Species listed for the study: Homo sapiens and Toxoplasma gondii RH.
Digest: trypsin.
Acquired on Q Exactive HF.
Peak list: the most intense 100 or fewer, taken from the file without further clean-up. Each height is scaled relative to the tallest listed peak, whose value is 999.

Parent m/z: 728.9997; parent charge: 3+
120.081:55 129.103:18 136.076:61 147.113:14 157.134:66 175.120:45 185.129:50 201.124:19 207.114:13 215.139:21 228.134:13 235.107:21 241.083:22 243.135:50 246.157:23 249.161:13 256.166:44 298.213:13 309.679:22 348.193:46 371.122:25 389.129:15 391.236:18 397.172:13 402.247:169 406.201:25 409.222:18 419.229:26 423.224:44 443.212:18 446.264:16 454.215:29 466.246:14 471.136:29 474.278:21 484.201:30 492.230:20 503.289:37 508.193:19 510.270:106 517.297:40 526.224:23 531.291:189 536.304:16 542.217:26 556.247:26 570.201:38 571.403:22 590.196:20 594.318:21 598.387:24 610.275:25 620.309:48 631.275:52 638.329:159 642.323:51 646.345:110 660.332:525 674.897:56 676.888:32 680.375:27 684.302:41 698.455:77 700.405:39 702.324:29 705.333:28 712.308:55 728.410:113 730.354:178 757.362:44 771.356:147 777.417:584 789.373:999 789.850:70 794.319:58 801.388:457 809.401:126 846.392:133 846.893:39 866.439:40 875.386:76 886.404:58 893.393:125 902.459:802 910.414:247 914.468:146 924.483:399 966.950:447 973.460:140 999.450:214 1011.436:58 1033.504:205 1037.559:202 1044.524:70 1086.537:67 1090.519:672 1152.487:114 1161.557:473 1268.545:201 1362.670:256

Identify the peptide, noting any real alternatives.
VDDGTLEYMAGMLEEEGVAR
Probability: 99%

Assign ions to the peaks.
175.120 -> y1, 246.157 -> y2, 402.247 -> y4, 531.291 -> y5, 660.332 -> y6, 789.373 -> y7, 902.459 -> y8, 1033.504 -> y9, 1090.519 -> y10, 1161.557 -> y11, 893.393 -> b8, 1152.487 -> b11, 642.323 -> y6-18, 771.356 -> y7-18, 712.308 -> b7-18, 875.386 -> b8-18, 215.139 -> int. TL, 228.134 -> int. GVA, 243.135 -> int. LE, 389.129 -> int. DDGT, 406.201 -> int. LEY, 136.076 -> imm Y
Apparently also in the isolation window: AIAYLFPSGLFEK (2+), giving 147.113 -> y1, 185.129 -> b2, 256.166 -> b3, 419.229 -> b4, 423.224 -> y3, 777.417 -> y7, 924.483 -> y8